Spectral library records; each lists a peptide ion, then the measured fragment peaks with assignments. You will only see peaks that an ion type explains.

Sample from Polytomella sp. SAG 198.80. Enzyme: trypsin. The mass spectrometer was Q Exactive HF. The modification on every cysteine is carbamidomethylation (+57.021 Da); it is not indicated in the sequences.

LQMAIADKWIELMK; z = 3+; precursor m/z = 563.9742
129.102 14 y1-H2O+
147.112 13 y1+
225.122 10 b2-NH3+
242.149 18 b2+
243.132 10 internal IE
278.153 15 y2+
391.238 9 y3+
429.209 14 internal WIE
520.277 33 y4+
567.299 25 y9++
633.362 20 y5+
743.376 17 b7+
780.402 17 y13-NH3++
819.441 61 y6+
947.523 34 y7+
1062.565 53 y8+
1133.589 100 y9+
Estimated confidence: 0.99

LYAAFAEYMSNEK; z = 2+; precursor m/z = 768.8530
120.080 12 imm. F
136.075 21 imm. Y
249.158 40 a2+
277.153 33 b2+
348.190 20 b3+
477.229 31 y4+
608.265 33 y5+
771.328 35 y6+
900.354 43 y7+
971.403 100 y8+
1118.473 76 y9+
1189.524 92 y10+
1260.542 55 y11+
Estimated confidence: 0.99

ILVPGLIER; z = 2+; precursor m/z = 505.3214
175.118 6 y1+
199.179 11 a2+
227.174 11 b2+
268.164 3 internal PGL
294.180 2 y5++
342.703 7 y6++
530.324 7 y4+
587.352 11 y5+
667.372 4 y6-NH3+
684.398 100 y6+
783.463 24 y7+
896.555 6 y8+
Estimated confidence: 0.99